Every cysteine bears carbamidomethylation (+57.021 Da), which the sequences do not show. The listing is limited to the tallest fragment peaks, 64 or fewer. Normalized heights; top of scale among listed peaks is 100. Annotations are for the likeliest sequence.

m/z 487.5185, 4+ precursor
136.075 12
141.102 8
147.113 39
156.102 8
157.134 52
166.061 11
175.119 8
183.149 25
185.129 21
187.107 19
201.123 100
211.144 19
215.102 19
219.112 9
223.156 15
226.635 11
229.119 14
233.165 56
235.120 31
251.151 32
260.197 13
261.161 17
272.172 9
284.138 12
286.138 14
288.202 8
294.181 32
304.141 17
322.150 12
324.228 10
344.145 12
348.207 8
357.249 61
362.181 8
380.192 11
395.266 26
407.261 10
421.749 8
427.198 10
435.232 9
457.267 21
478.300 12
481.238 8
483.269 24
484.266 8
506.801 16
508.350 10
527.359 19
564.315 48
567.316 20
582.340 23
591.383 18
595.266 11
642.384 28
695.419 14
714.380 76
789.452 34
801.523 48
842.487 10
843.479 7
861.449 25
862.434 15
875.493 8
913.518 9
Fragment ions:
y_1 +K	147.113
y_2 +F	294.181
y_3 +I	407.261
y_4 +A	478.300
y_5 +L	591.383
y_7 +PI	801.523
b_3 +SPH	322.150
b_4 +L	435.232
b_5 +C	595.266
y_10-NH3^2	582.340
b_3-H2O	304.141
precursor-NH3^4	483.269
Possible peptides:
- SPHLCATELHPILAIFK	near certain
Chemical formula: C90H143N23O23S
Matched intensity: 19%
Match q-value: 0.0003
Species: Trichuris suis
Observed mass: 1946.045 Da
Order taken from the database: S1-H3, A6-H10, P11-I12

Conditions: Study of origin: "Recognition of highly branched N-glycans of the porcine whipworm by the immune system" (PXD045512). The material is from Trichuris suis. Digestion enzyme: trypsin. MS used: Q Exactive.